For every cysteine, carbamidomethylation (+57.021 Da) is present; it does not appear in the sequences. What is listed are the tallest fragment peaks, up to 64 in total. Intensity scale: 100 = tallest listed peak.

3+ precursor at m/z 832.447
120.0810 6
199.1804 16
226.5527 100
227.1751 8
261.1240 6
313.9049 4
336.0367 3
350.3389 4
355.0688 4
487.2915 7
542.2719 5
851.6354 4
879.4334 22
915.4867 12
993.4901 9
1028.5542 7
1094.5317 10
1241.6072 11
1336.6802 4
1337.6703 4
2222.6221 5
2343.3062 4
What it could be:
* ILAEDLPYIILFTNPMIEAYR: highly likely
PTMs: none
Elemental formula: C118H183N25O32S
Calculated monoisotopic mass: 2494.3182 Da
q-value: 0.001
Protein match: ABC transporter substrate-binding protein (NA23_07355, A0AAI8CMD8)
Protein positions: 556-576
Protein's organism: Fervidobacterium islandicum
Stretches of unproven order: A3-D5, L6-Y8, P15-R21
Matched peaks: 879.4334 y7, 199.1804 a2, 915.4867 b8, 1241.6072 y10, 1094.5317 y9, 993.4901 y8, 227.1751 b2, 487.2915 int LPYI, 1028.5542 b9, 261.1240 y4-17(2+), 120.0810 imm F, 542.2719 b5, 1337.6703 y11-17, 1336.6802 y11-18

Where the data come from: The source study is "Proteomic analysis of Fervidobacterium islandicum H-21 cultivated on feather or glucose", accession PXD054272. Sample from Fervidobacterium islandicum. Conditions of this sample: strain: H-21; genome: CP126499. Digestion of the proteins employed trypsin. Instrument for these spectra: Orbitrap Exploris 480.